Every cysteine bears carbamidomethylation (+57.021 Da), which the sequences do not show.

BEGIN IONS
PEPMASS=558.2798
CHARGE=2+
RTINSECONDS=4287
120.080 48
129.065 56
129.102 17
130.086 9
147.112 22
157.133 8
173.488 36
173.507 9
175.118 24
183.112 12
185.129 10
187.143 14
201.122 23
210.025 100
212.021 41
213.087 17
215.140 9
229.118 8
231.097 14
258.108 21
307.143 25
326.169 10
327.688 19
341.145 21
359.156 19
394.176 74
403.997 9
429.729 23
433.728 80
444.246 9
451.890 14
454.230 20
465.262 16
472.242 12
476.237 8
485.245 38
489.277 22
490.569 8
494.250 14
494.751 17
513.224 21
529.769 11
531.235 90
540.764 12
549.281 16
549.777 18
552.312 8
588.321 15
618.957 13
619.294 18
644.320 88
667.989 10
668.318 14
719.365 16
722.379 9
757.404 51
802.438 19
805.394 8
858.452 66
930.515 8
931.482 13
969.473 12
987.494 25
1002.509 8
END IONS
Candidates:
1. GAETLLHSCK, confident
Formula: C46H78N14O16S
Theoretical neutral mass: 1114.5441 Da
Backbone bonds with an ion: 9 of 9
Protein: Cytosolic non-specific dipeptidase (Cndp2, Q9D1A2)
Protein's organism: Mus musculus
Observed mass: 1114.545 Da
Termini: one end was not made by the enzyme
Residues whose order the peaks leave open: none
Explained peaks: 129.065 = b2, 129.102 = y1-H2O, 130.086 = y1-NH3, 147.112 = y1, 187.143 = int TL-CO, 213.087 = int ET-H2O, 215.140 = int TL, 231.097 = int ET, 258.108 = b3, 307.143 = y2, 341.145 = b4-H2O, 359.156 = b4, 394.176 = y3, 429.729 = y7++, 444.246 = a5, 454.230 = b5-H2O, 472.242 = b5, 485.245 = y8-H2O++, 494.250 = y8++, 494.751 = y8++ isotope, 513.224 = y4-H2O, 529.769 = y9++, 531.235 = y4, 644.320 = y5, 722.379 = b7, 757.404 = y6, 858.452 = y7, 987.494 = y8

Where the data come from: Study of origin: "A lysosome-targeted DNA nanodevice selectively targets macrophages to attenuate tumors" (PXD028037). Derived from Mus musculus. Digest: trypsin. Spectra were recorded on Orbitrap Fusion Lumos using HCD fragmentation.